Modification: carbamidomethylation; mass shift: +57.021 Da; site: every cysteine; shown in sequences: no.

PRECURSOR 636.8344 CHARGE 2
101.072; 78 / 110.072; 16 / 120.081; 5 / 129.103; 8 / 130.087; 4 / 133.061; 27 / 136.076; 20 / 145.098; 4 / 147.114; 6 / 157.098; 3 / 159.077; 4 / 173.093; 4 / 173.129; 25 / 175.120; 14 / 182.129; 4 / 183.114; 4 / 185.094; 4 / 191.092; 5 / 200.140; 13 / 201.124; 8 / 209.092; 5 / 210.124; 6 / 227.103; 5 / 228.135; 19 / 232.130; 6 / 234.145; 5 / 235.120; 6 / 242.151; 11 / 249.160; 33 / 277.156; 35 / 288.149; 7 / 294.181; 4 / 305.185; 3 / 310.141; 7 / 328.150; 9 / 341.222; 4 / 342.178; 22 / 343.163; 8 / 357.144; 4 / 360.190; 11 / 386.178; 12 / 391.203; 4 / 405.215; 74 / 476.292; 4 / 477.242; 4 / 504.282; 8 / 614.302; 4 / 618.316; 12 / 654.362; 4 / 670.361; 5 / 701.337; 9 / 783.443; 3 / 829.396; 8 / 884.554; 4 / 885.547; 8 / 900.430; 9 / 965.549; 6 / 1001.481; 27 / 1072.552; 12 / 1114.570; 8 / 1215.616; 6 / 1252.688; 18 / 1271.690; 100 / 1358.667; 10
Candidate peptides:
* TVGTMLGHEVTK	strong, 90%
Modifications: none
Chemical formula: C54H93N15O18S
Calculated monoisotopic mass: 1271.6544 Da
Mass error: -0.1 ppm
Cleavages seen: 4 of 11
Neutral mass: 1271.654 Da
Marked peaks:
101.072; 78 none / 110.072; 16 imm H / 120.081; 5 none / 129.103; 8 y1-H2O / 130.087; 4 y1-NH3 / 133.061; 27 none / 136.076; 20 none / 145.098; 4 none / 147.114; 6 y1 / 157.098; 3 none / 159.077; 4 none / 173.093; 4 none / 173.129; 25 a2 / 175.120; 14 none / 182.129; 4 none / 183.114; 4 b2-H2O / 185.094; 4 none / 191.092; 5 none / 200.140; 13 none / 201.124; 8 b2 / 209.092; 5 none / 210.124; 6 none / 227.103; 5 none / 228.135; 19 none / 232.130; 6 none / 234.145; 5 none / 235.120; 6 none / 242.151; 11 none / 249.160; 33 none / 277.156; 35 none / 288.149; 7 none / 294.181; 4 none / 305.185; 3 none / 310.141; 7 none / 328.150; 9 none / 341.222; 4 none / 342.178; 22 none / 343.163; 8 none / 357.144; 4 none / 360.190; 11 none / 386.178; 12 none / 391.203; 4 none / 405.215; 74 none / 476.292; 4 none / 477.242; 4 none / 504.282; 8 none / 614.302; 4 none / 618.316; 12 none / 654.362; 4 none / 670.361; 5 y6 / 701.337; 9 none / 783.443; 3 y7 / 829.396; 8 none / 884.554; 4 none / 885.547; 8 none / 900.430; 9 none / 965.549; 6 none / 1001.481; 27 none / 1072.552; 12 y10 / 1114.570; 8 none / 1215.616; 6 none / 1252.688; 18 none / 1271.690; 100 none / 1358.667; 10 none

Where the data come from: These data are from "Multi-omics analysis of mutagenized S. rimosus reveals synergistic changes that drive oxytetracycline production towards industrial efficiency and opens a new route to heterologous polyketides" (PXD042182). Origin (species): Streptomyces rimosus subsp. rimosus. Sample conditions: material: cells. Peptides were produced with trypsin as the protease. The experiment used Q Exactive HF as its mass spectrometer. Fragment m/z values are singly charged equivalents where a charge could be assigned, and as recorded otherwise.